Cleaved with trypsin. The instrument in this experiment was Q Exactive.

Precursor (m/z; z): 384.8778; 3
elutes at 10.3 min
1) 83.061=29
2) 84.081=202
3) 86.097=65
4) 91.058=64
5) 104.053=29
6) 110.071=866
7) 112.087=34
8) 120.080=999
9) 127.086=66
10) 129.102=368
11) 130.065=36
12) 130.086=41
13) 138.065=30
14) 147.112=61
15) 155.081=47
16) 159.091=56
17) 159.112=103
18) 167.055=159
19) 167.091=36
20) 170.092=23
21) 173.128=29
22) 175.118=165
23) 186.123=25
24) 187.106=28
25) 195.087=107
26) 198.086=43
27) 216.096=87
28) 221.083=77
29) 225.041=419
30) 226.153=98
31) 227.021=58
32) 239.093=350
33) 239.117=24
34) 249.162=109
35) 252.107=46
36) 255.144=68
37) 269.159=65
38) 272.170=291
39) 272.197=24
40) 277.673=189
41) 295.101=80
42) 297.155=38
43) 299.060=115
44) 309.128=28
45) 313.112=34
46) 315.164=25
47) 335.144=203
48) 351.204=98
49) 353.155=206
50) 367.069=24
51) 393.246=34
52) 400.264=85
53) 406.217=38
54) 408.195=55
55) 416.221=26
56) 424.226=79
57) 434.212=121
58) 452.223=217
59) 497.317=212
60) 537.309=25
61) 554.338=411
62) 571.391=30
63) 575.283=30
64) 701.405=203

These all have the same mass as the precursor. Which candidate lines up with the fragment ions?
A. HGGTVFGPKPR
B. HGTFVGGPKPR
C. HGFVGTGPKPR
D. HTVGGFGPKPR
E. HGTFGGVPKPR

Option A: HGGTVFGPKPR. Totals of matched b and y ions: 13 for A, 8 for B, 8 for C, 11 for D and 6 for E.

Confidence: 99%
Fragment assignments: y1 175.118 | y2 272.170 | y3 400.264 | y4 497.317 | y4^2 249.162 | y5 554.338 | y5^2 277.673 | y6 701.405 | y6^2 351.204 | b2 195.087 | b3 252.107 | b4 353.155 | b5 452.223 | y2-17 255.144 | y5-17 537.309 | y5-17^2 269.159 | b4-18 335.144 | b5-18 434.212 | a2 167.091 | a5 424.226 | int(GP-28) 127.086 | int(GP) 155.081 | int(GGT-18) 198.086 | int(GGT) 216.096 | int(PK) 226.153 | int(GGTV) 315.164 | imm K-17 84.081 | imm H 110.071 | imm R-17 112.087 | imm F 120.080